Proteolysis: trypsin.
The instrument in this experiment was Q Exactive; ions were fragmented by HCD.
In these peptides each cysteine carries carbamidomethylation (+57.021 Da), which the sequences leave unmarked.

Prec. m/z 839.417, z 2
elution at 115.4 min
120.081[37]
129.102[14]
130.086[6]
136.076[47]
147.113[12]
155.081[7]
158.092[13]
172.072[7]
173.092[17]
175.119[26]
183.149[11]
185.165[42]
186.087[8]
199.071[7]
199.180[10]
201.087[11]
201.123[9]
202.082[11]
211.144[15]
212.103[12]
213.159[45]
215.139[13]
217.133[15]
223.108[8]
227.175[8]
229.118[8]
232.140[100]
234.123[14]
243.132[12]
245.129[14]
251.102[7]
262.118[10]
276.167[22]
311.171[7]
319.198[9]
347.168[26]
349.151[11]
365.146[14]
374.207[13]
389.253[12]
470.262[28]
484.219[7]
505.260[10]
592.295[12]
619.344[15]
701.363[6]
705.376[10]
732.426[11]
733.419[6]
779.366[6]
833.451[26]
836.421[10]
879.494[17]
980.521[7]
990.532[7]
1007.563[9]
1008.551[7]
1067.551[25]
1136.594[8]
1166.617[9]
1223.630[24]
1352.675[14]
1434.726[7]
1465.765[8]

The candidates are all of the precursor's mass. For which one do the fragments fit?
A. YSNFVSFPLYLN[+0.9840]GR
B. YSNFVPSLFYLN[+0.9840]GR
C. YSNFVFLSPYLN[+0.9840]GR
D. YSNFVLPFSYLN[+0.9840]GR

A, namely YSNFVSFPLYLN[+0.9840]GR.

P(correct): 99%
Fragment matches: y1 (175.119); y2 (232.140); y3 (347.168); y7 (833.451); y8 (980.521); y9 (1067.551); y10 (1166.617); b2 (251.102); b3 (365.146); y1-NH3 (158.092); a2 (223.108); int(SNF) (349.151); int(PLY) (374.207); imm. F (120.081); imm. Y (136.076)